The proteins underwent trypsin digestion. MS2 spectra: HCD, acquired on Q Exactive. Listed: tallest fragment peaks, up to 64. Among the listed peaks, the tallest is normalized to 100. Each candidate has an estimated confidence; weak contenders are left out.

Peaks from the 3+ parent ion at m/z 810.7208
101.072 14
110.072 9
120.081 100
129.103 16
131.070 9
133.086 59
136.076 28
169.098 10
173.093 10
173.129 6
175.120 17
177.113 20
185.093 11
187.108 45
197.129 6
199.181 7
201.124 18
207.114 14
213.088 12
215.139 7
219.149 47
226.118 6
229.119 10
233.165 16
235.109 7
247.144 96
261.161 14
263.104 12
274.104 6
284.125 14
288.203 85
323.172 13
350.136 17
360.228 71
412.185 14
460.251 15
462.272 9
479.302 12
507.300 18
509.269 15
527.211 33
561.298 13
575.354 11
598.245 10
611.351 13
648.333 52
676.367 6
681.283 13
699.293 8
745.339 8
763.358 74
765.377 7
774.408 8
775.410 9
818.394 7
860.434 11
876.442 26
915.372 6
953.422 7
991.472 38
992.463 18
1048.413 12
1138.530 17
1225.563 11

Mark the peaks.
{"y1": 175.120, "y2": 288.203, "y4": 460.251, "y5": 561.298, "y6": 648.333, "y7": 763.358, "y8": 876.442, "y9": 991.472, "y10": 1138.530, "y11": 1225.563, "b2": 247.144, "b3": 360.228, "b4": 507.300, "y7-H2O": 745.339, "y18-H2O^2+": 953.422, "a2": 219.149, "a4": 479.302, "int. PA": 169.098, "int. AT": 173.093, "int. DI-CO": 201.124, "int. SF-CO": 207.114, "int. DI": 229.119, "int. FL-CO": 233.165, "int. SF": 235.109, "int. FL": 261.161, "int. FD": 263.104, "int. TGD": 274.104, "int. PAD": 284.125, "int. SFD": 350.136, "int. PADQ": 412.185, "int. PADQD": 527.211, "int. PADQDA": 598.245, "imm Q": 101.072, "imm F": 120.081}

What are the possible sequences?
VFLFPADQDATSFDIDSTGDLR, 0.99